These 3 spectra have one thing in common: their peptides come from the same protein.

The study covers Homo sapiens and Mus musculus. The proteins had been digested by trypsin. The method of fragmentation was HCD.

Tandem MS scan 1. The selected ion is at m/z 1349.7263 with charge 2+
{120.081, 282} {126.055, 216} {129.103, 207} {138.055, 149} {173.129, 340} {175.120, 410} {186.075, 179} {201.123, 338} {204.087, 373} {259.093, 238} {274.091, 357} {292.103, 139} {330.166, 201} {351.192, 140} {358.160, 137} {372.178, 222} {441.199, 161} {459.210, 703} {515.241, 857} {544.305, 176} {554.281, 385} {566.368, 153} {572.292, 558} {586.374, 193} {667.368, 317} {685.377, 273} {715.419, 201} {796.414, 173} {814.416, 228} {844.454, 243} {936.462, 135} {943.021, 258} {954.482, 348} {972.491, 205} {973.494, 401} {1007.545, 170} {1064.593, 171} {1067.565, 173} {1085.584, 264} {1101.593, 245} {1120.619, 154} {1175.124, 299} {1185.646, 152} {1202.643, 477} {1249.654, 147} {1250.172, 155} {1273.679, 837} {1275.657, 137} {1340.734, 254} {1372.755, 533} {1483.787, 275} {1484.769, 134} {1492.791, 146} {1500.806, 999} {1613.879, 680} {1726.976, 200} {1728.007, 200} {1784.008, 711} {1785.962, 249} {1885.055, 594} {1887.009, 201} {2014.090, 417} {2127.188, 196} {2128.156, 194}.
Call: TVEELLETGLIQVATKEEELNAIR 99%
Ion assignments: y_1 (175.120), y_5 (586.374), y_6 (715.419), y_7 (844.454), y_8 (973.494), y_9 (1101.593), y_10 (1202.643), y_11 (1273.679), y_12 (1372.755), y_13 (1500.806), y_14 (1613.879), y_15 (1726.976), y_16 (1784.008), y_17 (1885.055), y_17²⁺ (943.021), y_18 (2014.090), y_18²⁺ (1007.545), y_19 (2127.188), y_20²⁺ (1120.619), y_22²⁺ (1249.654), b_2 (201.123), b_3 (330.166), b_4 (459.210), b_5 (572.292), b_6 (685.377), b_7 (814.416), b_9 (972.491), b_10 (1085.584), y_13-NH3 (1483.787), b_4-H2O (441.199), b_5-H2O (554.281), b_6-H2O (667.368), b_7-H2O (796.414), b_9-H2O (954.482), b_10-H2O (1067.565), a_2 (173.129), precursor-H2O²⁺ (1340.734), internal-EE (259.093), internal-VEE (358.160), internal-EEL (372.178)

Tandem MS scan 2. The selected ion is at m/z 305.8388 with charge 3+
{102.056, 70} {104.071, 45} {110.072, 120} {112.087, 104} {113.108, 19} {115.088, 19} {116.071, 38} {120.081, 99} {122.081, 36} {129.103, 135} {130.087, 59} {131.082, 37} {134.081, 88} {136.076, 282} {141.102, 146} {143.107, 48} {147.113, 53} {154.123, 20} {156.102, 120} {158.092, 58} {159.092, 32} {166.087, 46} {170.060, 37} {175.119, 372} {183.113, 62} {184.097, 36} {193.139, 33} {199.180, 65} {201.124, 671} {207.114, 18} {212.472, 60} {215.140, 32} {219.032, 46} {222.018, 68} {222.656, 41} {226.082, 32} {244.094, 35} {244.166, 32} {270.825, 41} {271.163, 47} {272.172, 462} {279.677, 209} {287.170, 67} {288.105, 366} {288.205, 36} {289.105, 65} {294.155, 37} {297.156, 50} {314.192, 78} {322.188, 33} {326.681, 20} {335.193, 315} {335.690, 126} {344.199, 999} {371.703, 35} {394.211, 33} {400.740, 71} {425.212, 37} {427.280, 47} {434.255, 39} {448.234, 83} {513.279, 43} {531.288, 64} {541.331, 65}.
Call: DIENLRR 98%
Ion assignments: y_1 (175.119), y_3²⁺ (222.656), y_4²⁺ (279.677), y_5²⁺ (344.199), y_6²⁺ (400.740), y_1-NH3 (158.092), y_2-NH3 (314.192), y_3-NH3 (427.280), y_4-NH3²⁺ (271.163), y_5-H2O²⁺ (335.193), a_2 (201.124), internal-EN-H2O (226.082), internal-EN (244.094), internal-ENLR (513.279), E immonium (102.056), R-NH3 immonium (112.087)

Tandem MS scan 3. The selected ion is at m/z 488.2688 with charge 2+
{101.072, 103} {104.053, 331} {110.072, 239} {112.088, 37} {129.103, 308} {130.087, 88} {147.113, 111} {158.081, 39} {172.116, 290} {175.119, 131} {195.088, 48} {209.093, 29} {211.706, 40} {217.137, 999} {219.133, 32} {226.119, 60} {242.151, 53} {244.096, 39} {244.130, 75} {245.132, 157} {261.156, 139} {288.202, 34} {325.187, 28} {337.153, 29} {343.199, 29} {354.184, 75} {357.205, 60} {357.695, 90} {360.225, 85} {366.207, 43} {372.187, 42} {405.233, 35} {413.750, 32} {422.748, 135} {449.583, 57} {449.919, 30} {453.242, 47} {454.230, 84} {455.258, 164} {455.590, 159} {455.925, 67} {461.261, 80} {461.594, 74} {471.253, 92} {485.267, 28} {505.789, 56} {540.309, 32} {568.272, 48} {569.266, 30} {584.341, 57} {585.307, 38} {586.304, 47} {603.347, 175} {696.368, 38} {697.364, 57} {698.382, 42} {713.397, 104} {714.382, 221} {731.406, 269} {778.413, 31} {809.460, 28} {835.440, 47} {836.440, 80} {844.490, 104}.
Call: MLQDKVNK 99%
Ion assignments: y_1 (147.113), y_2 (261.156), y_3 (360.225), y_5 (603.347), y_6 (731.406), y_6²⁺ (366.207), y_7 (844.490), y_7²⁺ (422.748), b_2 (245.132), y_1-H2O (129.103), y_1-NH3 (130.087), y_2-NH3 (244.130), y_3-NH3 (343.199), y_6-H2O (713.397), y_6-NH3 (714.382), y_6-H2O²⁺ (357.205), y_6-NH3²⁺ (357.695), b_6-H2O (697.364), a_2 (217.137), internal-LQ (242.151), internal-QD (244.096), internal-QDK (372.187), Q immonium (101.072), M immonium (104.053)

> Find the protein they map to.
Kinectin (KTN1, Q86UP2, Homo sapiens).

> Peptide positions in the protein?
TVEELLETGLIQVATKEEELNAIR (746-769), MLQDKVNK (1049-1056), DIENLRR (1198-1204).

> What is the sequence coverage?
In residues: 39 of 1357, or 3%.